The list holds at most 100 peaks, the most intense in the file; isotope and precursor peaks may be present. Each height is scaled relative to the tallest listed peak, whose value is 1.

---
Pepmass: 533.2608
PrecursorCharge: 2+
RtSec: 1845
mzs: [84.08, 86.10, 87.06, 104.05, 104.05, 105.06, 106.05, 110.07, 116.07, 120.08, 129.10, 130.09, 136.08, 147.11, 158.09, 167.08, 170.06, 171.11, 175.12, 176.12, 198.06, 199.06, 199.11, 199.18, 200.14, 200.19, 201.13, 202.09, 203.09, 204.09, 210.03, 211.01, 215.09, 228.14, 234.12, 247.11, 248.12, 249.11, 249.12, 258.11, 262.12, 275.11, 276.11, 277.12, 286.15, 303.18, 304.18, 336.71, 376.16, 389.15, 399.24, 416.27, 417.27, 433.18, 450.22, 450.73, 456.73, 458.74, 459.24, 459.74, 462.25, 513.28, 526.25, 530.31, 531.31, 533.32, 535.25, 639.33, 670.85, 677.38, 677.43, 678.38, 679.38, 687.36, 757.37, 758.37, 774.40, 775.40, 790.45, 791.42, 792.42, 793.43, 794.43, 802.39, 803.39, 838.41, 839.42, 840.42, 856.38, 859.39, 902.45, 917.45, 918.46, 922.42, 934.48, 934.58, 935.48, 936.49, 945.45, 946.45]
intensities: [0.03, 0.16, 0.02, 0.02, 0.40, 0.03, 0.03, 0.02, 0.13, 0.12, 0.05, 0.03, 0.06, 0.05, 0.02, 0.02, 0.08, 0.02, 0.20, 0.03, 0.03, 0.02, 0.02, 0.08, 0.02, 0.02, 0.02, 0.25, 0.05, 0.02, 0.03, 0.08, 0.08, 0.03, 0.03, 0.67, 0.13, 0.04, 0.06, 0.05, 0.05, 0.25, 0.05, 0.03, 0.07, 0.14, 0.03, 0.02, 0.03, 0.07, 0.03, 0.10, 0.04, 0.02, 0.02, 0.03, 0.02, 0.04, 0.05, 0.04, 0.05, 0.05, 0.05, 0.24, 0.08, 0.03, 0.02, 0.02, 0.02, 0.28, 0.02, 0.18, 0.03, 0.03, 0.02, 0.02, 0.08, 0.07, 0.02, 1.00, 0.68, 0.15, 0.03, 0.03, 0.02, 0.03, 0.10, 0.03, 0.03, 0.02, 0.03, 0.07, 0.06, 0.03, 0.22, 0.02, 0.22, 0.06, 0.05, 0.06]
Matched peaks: 175.12 [y1] | 303.18 [y2] | 416.27 [y3] | 530.31 [y4] | 677.38 [y5] | 791.42 [y6] | 934.48 [y7] | 275.11 [b2] | 389.15 [b3] | 158.09 [y1-17] | 286.15 [y2-17] | 399.24 [y3-17] | 513.28 [y4-17] | 774.40 [y6-17] | 917.45 [y7-17] | 458.74 [y7-18(2+)] | 247.11 [a2] | 200.14 [int NI-28] | 228.14 [int NI] | 234.12 [int NF-28] | 258.11 [int E(+14.02)N] | 262.12 [int NF] | 376.16 [int NFN] | 86.10 [imm. L/I] | 87.06 [imm. N] | 104.05 [imm. M] | 120.08 [imm. F] | 105.06 [imm. M+i] | 176.12 [y1+i] | 248.12 [a2+i] | 276.11 [b2+i] | 304.18 [y2+i] | 417.27 [y3+i] | 531.31 [y4+i] | 678.38 [y5+i] | 679.38 [y5+2i] | 775.40 [y6-17+i] | 792.42 [y6+i] | 793.43 [y6+2i] | 794.43 [y6+3i] | 918.46 [y7-17+i] | 935.48 [y7+i] | 936.49 [y7+2i]
Call: ME(+14.02)NFNIQR
Match probability: 90%
PTMs: methylation on E2 | Formula: C45H72N14O14S | Bond coverage: 7 of 7

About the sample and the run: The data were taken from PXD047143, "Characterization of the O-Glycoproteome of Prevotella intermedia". Origin (species): Prevotella intermedia ATCC 25611 = DSM 20706. Proteolysis was carried out with trypsin. Note that the instrument was Orbitrap Fusion Lumos.